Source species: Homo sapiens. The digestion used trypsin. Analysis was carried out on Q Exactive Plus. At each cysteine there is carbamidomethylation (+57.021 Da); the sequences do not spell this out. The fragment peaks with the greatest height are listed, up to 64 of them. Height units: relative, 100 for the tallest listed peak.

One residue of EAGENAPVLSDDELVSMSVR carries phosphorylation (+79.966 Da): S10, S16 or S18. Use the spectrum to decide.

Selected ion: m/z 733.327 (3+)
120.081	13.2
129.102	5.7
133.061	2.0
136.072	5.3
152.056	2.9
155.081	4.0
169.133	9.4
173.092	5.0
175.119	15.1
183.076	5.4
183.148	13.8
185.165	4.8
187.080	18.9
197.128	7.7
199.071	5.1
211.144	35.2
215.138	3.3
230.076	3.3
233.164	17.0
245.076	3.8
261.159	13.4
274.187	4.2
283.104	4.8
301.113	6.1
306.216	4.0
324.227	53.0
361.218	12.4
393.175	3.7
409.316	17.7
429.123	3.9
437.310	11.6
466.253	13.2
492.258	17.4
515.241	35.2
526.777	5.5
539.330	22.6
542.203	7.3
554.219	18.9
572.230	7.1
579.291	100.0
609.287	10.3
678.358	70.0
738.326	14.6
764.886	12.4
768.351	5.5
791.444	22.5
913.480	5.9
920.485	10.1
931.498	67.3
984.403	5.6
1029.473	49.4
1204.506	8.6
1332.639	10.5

For y5 at 579.291, y6 at 678.358 and y7 at 791.444, S10 gives a match and placement on S16 gives none. Fits S10, not S18: y5 at 579.291, y6 at 678.358 and y7 at 791.444. The modification sits at S10, so the peptide is EAGENAPVLS[Phospho]DDELVSMSVR.

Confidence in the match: 0.99
Peak assignments: a2 173.092, y1 175.119, b2-H2O 183.076, y2 274.187, GEN-H2O internal 283.104, GEN internal 301.113, y3 361.218, y4 492.258, b6-H2O 554.219, b6 572.230, y5 579.291, y6 678.358, y14-H3PO4^2 764.886, b8 768.351, y7 791.444, y8 920.485, y12-H3PO4 1332.639